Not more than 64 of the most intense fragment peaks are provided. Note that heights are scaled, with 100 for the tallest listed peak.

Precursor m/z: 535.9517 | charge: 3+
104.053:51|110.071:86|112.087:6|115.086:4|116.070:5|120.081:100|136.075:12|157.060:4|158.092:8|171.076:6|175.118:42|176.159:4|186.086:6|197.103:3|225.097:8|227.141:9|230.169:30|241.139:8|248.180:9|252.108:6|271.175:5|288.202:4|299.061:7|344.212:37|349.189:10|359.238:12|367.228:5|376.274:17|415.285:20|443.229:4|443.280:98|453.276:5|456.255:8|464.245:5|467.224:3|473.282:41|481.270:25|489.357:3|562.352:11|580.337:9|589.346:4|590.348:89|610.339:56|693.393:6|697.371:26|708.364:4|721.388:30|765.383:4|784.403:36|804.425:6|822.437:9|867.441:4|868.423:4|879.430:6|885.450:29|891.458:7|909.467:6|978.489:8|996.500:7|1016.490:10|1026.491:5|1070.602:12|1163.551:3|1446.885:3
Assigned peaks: 175.118 (y1); 288.202 (y2); 359.238 (y3); 473.282 (y4); 610.339 (y5); 697.371 (y6); 349.189 (y6^2); 784.403 (y7); 885.450 (y8); 443.229 (y8^2); 1016.490 (y9); 1163.551 (y10); 344.212 (b1); 443.280 (b2); 590.348 (b3); 721.388 (b4); 822.437 (b5); 909.467 (b6); 996.500 (b7); 158.092 (y1-NH3); 271.175 (y2-NH3); 456.255 (y4-NH3); 867.441 (y8-H2O); 868.423 (y8-NH3); 804.425 (b5-H2O); 891.458 (b6-H2O); 978.489 (b7-H2O); 415.285 (a2); 562.352 (a3); 693.393 (a4); 186.086 (internal NA); 197.103 (internal SH-CO); 225.097 (internal SH); 252.108 (internal HN); 104.053 (imm M); 110.071 (imm H); 112.087 (imm R-NH3); 120.081 (imm F); 230.169 (tag ion)
Rank 1: [TMT6plex]-NVFMTSSHNALR, secure
Monoisotopic mass: 1604.8296 Da; Mass error: +2.3 ppm; Explained intensity: 84%; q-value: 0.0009; Order taken from the database: none

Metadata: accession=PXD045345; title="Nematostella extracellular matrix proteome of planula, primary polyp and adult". Origin (species): Nematostella vectensis. Recorded for this sample: material: decellularized mesoglea (extracellular matrix). Enzymatic digestion was performed using trypsin. The peptides were measured on Q Exactive.